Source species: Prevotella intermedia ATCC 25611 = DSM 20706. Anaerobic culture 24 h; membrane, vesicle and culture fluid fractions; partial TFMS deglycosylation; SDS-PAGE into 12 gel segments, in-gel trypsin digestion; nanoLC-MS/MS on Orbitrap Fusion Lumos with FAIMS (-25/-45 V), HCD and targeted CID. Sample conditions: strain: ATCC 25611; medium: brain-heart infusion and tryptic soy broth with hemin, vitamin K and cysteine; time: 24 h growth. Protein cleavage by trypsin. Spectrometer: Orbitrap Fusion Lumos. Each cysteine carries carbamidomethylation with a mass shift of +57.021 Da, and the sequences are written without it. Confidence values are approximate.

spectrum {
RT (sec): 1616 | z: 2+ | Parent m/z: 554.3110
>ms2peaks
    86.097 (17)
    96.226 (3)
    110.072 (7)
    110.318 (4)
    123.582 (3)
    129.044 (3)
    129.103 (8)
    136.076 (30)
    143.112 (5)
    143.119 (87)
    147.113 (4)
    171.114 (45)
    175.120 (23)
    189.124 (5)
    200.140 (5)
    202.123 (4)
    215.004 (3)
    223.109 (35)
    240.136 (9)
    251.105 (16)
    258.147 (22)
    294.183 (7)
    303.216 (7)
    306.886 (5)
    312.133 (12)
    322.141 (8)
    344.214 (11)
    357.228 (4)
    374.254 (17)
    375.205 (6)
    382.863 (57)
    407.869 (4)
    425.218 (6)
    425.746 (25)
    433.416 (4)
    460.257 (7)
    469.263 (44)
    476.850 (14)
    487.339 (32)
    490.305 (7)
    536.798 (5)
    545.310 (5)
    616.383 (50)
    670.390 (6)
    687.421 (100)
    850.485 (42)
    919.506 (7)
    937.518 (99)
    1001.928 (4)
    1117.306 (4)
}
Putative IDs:
#1 GLSYAEIAKR (confidence 0.99)
Molecular formula: C49H82N14O15 | Intensity explained: 80% | Bonds covered: 8 of 9 | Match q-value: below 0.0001 | From protein: Imidazolonepropionase (hutI, A0A2D3L8A2) | Taxon: Prevotella intermedia
What each peak is:
* 175.120 = y1 +R
* 303.216 = y2 +K
* 374.254 = y3 +A
* 487.339 = y4 +I
* 616.383 = y5 +E
* 687.421 = y6 +A
* 344.214 = y6(2+)
* 850.485 = y7 +Y
* 425.746 = y7(2+)
* 937.518 = y8 +S
* 469.263 = y8(2+)
* 171.114 = b2 +GL
* 258.147 = b3 +S
* 357.228 = y3-NH3
* 670.390 = y6-NH3
* 919.506 = y8-H2O
* 460.257 = y8-H2O(2+)
* 240.136 = b3-H2O
* 143.119 = a2
* 545.310 = p-H2O(2+)
* 200.140 = internal AK
* 223.109 = internal SY-CO
* 251.105 = internal SY
* 322.141 = internal SYA
* 86.097 = L/I immonium
* 136.076 = Y immonium